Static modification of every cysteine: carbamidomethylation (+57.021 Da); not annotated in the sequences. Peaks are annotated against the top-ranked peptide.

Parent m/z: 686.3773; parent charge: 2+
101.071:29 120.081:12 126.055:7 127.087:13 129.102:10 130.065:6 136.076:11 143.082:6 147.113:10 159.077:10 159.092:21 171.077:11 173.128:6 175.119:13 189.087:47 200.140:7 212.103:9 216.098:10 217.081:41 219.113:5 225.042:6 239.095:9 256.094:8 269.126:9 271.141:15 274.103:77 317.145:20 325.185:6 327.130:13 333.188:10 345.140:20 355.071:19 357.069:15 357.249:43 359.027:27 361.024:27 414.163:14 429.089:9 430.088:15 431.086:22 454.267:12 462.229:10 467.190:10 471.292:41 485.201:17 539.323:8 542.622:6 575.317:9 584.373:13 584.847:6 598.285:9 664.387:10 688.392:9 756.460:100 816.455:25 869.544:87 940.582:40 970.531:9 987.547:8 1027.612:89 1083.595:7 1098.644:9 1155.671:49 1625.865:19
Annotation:
147.113	y(1)
357.249	y(3)
471.292	y(4)
584.373	y(5)
756.460	y(7)
869.544	y(8)
940.582	y(9)
1027.612	y(10)
1098.644	y(11)
1155.671	y(12)
217.081	b(2)
274.103	b(3)
345.140	b(4)
129.102	y(1)-H2O
454.267	y(4)-NH3
256.094	b(3)-H2O
327.130	b(4)-H2O
414.163	b(5)-H2O
485.201	b(6)-H2O
598.285	b(7)-H2O
189.087	a(2)
317.145	a(4)
159.077	AS internal
212.103	NP internal
216.098	GAS internal
325.185	INP internal
Shortlist:
- SEGASALATINPLK | secure, 99%
Chemical formula: C59H102N16O21
Intensity explained: 63%
Bond coverage: 10 of 13
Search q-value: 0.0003
Neutral mass: 1370.740 Da

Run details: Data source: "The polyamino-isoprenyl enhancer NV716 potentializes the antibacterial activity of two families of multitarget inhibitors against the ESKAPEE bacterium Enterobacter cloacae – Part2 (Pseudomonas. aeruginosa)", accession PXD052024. Taxonomy: Pseudomonas aeruginosa BWHPSA046. Experimental condition: strain: PAO1; material: total cell lysate; extract: streptavidin enrichment of desthiobiotin-clicked proteins. Digested with trypsin. Acquired on Q Exactive Plus. The peak lists were processed by MaxQuant, which moves fragments of known charge to their 1+ m/z.